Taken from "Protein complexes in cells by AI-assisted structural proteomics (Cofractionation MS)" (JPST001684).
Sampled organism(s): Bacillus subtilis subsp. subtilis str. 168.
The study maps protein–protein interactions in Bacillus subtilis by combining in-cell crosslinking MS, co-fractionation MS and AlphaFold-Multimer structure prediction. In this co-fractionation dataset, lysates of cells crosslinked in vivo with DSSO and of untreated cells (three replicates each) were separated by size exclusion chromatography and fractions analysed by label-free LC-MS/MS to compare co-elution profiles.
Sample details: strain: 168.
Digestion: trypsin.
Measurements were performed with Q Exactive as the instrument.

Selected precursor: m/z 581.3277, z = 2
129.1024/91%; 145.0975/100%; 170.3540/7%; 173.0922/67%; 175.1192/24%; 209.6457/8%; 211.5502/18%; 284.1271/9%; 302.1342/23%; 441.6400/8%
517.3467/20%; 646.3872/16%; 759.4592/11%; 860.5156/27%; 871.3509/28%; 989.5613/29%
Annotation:
| m/z | ion |
|---|---|
| 175.1192 | y1 +R |
| 517.3467 | y4 +TIK |
| 646.3872 | y5 +E |
| 759.4592 | y6 +I |
| 860.5156 | y7 +T |
| 989.5613 | y8 +E |
| 173.0922 | b2 +TA |
| 302.1342 | b3 +E |
| 284.1271 | b3-H2O |
| 145.0975 | a2 |
Top candidate: TAETIETIKR
Estimated probability: 99%
Calculated monoisotopic mass: 1160.6401 Da
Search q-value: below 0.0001
Precursor neutral mass: 1160.641 Da
Order not shown by the fragments: T1-A2, T7-K9